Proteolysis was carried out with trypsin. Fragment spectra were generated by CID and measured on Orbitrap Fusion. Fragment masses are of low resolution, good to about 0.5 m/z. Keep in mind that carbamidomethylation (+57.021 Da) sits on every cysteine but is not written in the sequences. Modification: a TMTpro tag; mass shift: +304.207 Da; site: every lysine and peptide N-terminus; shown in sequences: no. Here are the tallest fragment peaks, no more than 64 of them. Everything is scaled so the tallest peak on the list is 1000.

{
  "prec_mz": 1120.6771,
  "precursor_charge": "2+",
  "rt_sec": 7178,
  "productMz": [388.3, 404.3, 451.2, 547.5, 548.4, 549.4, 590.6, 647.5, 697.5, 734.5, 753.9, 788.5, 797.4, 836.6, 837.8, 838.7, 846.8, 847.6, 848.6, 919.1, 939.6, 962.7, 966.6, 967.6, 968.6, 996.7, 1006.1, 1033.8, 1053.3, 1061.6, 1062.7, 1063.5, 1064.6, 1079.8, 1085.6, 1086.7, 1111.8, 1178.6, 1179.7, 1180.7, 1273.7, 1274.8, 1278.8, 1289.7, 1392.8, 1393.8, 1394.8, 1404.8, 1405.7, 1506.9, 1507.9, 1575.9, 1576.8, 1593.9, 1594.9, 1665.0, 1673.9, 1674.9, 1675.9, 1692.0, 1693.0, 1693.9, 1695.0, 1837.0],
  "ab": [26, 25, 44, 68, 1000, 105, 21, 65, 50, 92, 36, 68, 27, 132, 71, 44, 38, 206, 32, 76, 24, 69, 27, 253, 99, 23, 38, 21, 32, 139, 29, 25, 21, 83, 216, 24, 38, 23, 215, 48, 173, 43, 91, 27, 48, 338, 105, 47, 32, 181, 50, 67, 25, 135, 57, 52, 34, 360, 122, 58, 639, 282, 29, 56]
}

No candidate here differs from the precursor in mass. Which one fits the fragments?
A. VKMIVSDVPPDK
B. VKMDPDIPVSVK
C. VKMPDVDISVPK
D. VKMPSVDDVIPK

Answer: C (VKMPDVDISVPK).

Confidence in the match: 0.99
Interpreted peaks: 404.3 -> b1 | 451.2 -> y1 | 548.4 -> y2 | 549.4 -> y2+i | 647.5 -> y3 | 734.5 -> y4 | 797.4 -> b9^2 | 836.6 -> b2 | 847.6 -> y5 | 848.6 -> y5+i | 919.1 -> y11^2 | 939.6 -> a3 | 962.7 -> y6 | 967.6 -> b3 | 968.6 -> b3+i | 1061.6 -> y7 | 1062.7 -> y7+i | 1111.8 -> precursor-H2O^2 | 1179.7 -> b5 | 1180.7 -> b5+i | 1273.7 -> y9 | 1274.8 -> y9+i | 1278.8 -> b6 | 1393.8 -> b7 | 1394.8 -> b7+i | 1404.8 -> y10 | 1405.7 -> y10+i | 1506.9 -> b8 | 1507.9 -> b8+i | 1575.9 -> b9-H2O | 1576.8 -> b9-H2O+i | 1593.9 -> b9 | 1594.9 -> b9+i | 1665.0 -> a10 | 1674.9 -> b10-H2O | 1693.0 -> b10 | 1693.9 -> b10+i | 1837.0 -> y11